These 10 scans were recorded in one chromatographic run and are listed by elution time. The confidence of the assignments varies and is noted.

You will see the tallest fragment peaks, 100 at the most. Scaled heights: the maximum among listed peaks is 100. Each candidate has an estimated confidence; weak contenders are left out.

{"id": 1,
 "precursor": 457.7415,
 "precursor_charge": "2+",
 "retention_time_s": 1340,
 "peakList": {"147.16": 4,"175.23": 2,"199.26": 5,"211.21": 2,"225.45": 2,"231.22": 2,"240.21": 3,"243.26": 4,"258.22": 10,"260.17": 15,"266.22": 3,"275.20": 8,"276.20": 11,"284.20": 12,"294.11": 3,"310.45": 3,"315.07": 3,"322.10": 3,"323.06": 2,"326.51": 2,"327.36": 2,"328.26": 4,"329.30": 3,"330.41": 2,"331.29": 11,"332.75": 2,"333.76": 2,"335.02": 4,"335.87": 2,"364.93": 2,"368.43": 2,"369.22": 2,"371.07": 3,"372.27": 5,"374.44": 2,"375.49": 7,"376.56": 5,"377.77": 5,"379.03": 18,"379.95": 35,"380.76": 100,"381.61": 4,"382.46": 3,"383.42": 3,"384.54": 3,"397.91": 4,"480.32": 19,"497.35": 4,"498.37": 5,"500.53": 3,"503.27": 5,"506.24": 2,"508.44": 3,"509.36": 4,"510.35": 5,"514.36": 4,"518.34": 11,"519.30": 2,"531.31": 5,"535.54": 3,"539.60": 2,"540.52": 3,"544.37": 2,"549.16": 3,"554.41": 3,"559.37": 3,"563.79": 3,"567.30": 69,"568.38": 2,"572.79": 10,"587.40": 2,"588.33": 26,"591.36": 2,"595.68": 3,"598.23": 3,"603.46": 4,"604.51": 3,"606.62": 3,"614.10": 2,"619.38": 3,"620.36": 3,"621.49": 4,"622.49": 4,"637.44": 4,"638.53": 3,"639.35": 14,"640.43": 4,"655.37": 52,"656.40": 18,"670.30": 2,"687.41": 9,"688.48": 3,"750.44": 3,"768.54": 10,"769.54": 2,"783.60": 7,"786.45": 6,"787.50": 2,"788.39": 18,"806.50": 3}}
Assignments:
y1	147.16
y2	276.20
y4	518.34
y5	655.37
b2	260.17
b4	510.35
b5	639.35
b6	768.54
y2-H2O	258.22
b2-NH3	243.26
b6-H2O	750.44
y4 iso1	519.30
b5 iso1	640.43
y5 iso1	656.40
b6 iso1	769.54
First choice: MKHLEEK (fairly confident)
Calculated monoisotopic mass: 913.4691 Da
Precursor error: -0.8 ppm
Matched intensity: 23%
Bonds covered: 5 of 6
Order not shown by the fragments: M1-K2

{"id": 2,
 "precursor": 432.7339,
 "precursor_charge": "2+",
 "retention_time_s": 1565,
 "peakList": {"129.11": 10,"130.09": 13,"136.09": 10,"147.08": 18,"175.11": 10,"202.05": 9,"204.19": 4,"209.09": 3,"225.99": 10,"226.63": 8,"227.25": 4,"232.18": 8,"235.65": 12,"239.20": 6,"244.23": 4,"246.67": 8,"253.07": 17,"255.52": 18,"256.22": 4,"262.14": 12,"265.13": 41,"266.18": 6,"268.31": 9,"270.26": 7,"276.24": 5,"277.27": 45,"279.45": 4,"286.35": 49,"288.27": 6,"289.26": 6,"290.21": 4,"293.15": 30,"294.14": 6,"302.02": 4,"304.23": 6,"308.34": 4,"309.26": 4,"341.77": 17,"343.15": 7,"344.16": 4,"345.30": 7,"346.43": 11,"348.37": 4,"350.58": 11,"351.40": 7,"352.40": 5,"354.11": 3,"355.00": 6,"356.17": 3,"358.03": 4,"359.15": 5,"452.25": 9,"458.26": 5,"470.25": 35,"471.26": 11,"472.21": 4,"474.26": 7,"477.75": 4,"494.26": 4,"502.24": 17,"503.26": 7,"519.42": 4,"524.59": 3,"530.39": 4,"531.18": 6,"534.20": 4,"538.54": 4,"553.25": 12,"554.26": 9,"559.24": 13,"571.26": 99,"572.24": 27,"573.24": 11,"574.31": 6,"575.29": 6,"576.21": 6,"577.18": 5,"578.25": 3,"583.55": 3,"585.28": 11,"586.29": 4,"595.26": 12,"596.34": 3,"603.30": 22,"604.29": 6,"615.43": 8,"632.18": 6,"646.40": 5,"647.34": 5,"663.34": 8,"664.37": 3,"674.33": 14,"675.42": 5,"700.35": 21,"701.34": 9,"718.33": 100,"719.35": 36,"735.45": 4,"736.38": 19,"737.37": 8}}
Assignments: no assignments
First choice: no confident match

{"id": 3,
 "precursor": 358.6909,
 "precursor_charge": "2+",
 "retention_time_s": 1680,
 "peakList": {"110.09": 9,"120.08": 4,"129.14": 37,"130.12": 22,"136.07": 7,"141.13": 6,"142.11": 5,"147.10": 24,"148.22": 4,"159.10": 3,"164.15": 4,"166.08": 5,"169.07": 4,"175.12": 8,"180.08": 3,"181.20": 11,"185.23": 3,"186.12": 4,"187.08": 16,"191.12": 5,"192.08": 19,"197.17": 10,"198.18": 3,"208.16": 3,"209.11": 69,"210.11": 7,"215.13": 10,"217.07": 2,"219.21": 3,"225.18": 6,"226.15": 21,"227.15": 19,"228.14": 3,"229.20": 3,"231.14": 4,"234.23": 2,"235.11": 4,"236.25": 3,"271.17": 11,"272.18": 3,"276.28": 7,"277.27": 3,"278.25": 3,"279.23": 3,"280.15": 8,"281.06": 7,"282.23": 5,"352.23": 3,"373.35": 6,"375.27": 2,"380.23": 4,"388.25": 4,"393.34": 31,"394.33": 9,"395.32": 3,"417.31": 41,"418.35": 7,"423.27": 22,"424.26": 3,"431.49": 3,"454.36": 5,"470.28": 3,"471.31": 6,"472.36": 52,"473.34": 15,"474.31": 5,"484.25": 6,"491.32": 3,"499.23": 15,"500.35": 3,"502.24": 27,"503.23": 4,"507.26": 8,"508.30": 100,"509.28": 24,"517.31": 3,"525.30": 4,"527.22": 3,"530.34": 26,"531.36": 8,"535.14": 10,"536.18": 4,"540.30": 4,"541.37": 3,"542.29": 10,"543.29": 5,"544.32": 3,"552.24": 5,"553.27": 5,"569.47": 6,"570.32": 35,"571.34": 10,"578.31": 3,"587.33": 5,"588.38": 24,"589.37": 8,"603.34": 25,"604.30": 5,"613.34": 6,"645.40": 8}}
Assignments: no assignments
First choice: none found

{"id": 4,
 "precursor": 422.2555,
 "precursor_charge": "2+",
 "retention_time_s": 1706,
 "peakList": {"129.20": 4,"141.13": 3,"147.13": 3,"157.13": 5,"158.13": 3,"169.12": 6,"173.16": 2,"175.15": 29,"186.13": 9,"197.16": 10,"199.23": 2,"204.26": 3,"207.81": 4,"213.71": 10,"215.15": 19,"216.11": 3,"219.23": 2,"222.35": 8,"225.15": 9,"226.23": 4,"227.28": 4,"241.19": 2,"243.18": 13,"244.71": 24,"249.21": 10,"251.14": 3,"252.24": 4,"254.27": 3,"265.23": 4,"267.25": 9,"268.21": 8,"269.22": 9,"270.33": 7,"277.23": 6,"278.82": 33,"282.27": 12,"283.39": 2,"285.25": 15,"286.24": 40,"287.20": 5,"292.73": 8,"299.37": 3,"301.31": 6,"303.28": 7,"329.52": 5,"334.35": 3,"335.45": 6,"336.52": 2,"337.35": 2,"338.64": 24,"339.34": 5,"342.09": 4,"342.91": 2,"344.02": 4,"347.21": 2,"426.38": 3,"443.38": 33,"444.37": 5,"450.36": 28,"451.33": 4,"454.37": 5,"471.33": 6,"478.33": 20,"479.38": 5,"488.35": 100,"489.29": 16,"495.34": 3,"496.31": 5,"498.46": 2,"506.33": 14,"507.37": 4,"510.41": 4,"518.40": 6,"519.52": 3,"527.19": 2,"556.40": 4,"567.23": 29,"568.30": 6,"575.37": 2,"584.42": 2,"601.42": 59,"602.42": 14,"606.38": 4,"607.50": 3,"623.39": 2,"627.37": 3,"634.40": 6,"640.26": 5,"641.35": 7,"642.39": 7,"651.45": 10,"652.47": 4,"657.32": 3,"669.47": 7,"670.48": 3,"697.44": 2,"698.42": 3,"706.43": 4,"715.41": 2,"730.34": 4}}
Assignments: no assignments
First choice: no reliable match

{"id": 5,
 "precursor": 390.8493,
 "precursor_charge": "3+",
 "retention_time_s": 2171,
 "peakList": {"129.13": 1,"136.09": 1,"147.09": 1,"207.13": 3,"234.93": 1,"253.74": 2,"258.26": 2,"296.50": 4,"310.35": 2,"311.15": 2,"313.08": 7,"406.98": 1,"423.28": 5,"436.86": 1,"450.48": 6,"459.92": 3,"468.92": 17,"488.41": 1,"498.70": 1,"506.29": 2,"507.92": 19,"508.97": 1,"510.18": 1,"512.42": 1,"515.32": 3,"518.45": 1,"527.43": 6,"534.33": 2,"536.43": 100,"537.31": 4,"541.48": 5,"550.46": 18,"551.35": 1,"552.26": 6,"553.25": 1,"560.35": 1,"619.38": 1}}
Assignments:
y4	550.46
b4	506.29
b7²⁺	450.48
y4 iso1	551.35
First choice: FTWADDYPR (doubtful)

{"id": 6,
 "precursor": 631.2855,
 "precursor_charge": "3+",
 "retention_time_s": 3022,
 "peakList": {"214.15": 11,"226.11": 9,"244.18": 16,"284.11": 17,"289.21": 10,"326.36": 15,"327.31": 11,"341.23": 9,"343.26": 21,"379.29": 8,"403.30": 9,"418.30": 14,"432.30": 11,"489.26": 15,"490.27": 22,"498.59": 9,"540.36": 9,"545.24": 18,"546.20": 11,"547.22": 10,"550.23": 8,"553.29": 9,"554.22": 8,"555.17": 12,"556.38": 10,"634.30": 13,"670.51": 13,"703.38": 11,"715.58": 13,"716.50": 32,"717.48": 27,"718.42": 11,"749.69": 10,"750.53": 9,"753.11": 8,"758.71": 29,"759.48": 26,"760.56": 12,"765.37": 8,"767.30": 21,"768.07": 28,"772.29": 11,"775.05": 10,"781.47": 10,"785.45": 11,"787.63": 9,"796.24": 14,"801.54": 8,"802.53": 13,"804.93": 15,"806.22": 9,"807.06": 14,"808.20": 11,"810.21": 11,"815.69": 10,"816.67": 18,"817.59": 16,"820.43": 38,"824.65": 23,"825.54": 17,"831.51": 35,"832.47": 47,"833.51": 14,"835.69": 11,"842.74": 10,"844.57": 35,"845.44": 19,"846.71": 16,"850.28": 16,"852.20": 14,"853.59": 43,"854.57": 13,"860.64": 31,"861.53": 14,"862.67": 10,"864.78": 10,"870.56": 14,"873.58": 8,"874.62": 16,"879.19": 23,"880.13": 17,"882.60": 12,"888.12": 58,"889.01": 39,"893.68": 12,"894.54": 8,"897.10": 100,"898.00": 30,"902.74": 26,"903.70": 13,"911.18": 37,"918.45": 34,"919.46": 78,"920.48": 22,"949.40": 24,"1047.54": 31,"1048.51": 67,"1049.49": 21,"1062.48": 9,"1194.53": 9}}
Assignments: no assignments
First choice: unknown

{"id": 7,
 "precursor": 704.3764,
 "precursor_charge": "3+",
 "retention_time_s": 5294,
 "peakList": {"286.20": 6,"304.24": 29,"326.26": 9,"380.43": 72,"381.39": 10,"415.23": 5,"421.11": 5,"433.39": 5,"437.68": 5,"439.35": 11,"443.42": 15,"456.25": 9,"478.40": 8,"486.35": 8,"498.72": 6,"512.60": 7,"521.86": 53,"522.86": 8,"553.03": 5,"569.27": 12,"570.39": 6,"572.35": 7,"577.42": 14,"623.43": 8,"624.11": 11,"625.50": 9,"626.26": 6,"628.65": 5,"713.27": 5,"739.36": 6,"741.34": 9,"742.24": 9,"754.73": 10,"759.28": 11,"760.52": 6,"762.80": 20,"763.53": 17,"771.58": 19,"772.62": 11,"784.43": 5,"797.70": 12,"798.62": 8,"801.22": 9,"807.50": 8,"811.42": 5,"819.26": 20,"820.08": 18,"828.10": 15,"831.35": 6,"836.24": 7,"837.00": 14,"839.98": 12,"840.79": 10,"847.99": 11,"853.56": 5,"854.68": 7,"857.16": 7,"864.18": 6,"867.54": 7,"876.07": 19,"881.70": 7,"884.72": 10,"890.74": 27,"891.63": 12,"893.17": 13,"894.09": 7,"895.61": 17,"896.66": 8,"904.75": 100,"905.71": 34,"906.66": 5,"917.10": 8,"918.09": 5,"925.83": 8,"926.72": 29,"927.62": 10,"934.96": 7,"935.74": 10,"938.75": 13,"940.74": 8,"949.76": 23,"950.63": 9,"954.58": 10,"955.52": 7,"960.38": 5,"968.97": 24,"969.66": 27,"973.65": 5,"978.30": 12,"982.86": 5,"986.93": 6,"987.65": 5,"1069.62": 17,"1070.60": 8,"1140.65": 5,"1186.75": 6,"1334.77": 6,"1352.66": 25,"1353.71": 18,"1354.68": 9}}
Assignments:
y2	304.24
y3	433.39
y6	759.28
y6²⁺	380.43
y8²⁺	486.35
y9²⁺	521.86
y11³⁺	443.42
y13²⁺	771.58
y14²⁺	828.10
y15²⁺	884.72
y16²⁺	934.96
b7	784.43
b8	940.74
b9	1069.62
b10	1140.65
b12	1352.66
b15²⁺	839.98
b16²⁺	904.75
b17²⁺	968.97
y3-H2O	415.23
y4-NH3	572.35
y6-H2O	741.34
y8-NH3	954.58
b3-H2O	326.26
b4-H2O	439.35
b16-H2O²⁺	895.61
y8-NH3 iso1	955.52
b9 iso1	1070.60
b12 iso1	1353.71
First choice: EITLIVDREAPDVAREER (confident)
Calculated monoisotopic mass: 2110.1018 Da
Precursor error: +2.6 ppm
Matched intensity: 43%
Bonds covered: 12 of 17
Order not shown by the fragments: E1-I2, V6-D7, P11-D12, V13-R15

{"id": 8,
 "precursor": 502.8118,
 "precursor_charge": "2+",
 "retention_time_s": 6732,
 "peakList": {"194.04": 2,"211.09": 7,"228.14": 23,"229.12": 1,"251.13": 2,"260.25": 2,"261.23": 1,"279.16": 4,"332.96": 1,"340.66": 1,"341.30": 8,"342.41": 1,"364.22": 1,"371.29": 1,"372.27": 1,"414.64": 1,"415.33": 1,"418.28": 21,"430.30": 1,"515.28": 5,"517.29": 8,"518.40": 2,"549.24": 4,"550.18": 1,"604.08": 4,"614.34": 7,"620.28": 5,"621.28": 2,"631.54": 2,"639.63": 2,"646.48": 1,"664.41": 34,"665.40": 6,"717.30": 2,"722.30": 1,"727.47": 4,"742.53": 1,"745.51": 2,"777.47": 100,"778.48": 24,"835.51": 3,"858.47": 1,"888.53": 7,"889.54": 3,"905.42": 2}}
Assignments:
y2	260.25
y5	517.29
y6	664.41
y7	777.47
y8	905.42
b2	228.14
b3	341.30
y8-NH3	888.53
b2-NH3	211.09
b6-H2O	614.34
b7-H2O	727.47
y5 iso1	518.40
y6 iso1	665.40
y7 iso1	778.48
y8-NH3 iso1	889.54
First choice: VQLFSGIIK (fairly confident)
Calculated monoisotopic mass: 1003.6066 Da
Precursor error: +2.4 ppm
Matched intensity: 75%
Bonds covered: 5 of 8
Order not shown by the fragments: S5-I7, I8-K9

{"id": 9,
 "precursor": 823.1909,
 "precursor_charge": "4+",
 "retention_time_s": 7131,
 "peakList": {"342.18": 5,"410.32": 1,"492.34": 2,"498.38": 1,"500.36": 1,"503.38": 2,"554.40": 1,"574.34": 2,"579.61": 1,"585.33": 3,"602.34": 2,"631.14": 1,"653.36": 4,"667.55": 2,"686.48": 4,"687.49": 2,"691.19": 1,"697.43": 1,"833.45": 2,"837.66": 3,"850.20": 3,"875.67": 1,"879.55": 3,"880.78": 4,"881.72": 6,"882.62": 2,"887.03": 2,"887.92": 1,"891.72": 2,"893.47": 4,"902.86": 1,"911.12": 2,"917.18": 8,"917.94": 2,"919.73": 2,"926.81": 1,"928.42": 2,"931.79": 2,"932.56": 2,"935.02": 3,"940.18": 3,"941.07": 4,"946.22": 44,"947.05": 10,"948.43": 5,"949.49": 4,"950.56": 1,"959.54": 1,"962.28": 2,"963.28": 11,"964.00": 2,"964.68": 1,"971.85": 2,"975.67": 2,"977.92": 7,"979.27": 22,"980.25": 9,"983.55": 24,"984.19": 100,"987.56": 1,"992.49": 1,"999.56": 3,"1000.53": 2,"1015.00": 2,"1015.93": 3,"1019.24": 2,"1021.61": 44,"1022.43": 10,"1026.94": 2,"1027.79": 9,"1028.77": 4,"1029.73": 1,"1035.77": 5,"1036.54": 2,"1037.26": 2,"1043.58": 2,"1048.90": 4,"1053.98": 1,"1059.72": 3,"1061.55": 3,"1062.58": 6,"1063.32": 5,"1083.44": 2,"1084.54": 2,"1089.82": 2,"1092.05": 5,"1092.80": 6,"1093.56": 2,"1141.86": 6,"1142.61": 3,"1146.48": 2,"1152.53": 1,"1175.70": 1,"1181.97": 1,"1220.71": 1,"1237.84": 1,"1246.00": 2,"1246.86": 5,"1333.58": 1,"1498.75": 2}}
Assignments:
y5	585.33
y6	686.48
y9	999.56
y14²⁺	837.66
y17²⁺	979.27
y18²⁺	1035.77
y19²⁺	1092.05
y20²⁺	1141.86
y25³⁺	946.22
y26³⁺	983.55
y27³⁺	1021.61
b3	342.18
y9 iso1	1000.53
First choice: NNILSAEEHVIIPADRQNYLAEITSTIHK (confident)
Calculated monoisotopic mass: 3288.7103 Da
Precursor error: +7.4 ppm
Matched intensity: 33%
Bonds covered: 11 of 28
Order not shown by the fragments: S5-H9, P13-D15, R16-L20, A21-I23, S25-K29

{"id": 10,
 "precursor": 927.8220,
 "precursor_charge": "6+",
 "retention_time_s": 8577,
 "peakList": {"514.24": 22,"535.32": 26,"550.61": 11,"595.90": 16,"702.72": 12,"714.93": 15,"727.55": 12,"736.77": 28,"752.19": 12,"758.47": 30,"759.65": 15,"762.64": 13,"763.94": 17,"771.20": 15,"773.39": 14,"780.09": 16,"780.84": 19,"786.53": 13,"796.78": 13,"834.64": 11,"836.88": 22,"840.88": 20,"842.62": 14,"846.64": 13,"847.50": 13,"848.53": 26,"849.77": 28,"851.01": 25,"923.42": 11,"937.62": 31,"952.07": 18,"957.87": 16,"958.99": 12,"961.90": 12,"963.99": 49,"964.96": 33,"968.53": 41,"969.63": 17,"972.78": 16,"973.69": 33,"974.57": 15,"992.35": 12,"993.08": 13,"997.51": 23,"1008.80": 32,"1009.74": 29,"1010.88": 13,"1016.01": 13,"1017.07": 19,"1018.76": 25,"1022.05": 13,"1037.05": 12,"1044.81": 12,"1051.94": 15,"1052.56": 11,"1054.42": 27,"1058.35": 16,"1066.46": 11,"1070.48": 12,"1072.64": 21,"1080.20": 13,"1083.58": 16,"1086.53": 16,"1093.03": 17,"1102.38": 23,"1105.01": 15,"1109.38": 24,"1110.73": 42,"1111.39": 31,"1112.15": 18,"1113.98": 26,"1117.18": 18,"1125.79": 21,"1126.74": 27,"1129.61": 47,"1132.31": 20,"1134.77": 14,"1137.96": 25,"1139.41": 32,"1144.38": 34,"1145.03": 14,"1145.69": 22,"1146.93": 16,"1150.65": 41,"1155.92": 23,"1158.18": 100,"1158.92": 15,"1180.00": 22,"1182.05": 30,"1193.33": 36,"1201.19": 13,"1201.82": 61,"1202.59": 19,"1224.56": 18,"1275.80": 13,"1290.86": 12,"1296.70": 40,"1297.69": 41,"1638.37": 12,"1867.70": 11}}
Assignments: no assignments
First choice: no peptide assigned

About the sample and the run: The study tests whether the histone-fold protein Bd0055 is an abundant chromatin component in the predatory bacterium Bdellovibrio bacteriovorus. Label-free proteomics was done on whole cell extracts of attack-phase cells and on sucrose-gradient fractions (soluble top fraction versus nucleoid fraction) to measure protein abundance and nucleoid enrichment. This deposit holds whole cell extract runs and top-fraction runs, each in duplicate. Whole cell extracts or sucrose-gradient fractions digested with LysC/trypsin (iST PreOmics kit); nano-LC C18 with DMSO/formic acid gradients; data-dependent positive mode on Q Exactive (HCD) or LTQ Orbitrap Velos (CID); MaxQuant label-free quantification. Sample details: organism: Bdellovibrio bacteriovorus; material: cells; extract: sucrose gradient top fraction (soluble cytosolic proteins); method: LTQ Orbitrap Velos, CID, 120 min stepped gradient. Protease used: trypsin. Fragmentation: CID. Expect fragment mass errors of up to 0.5 m/z.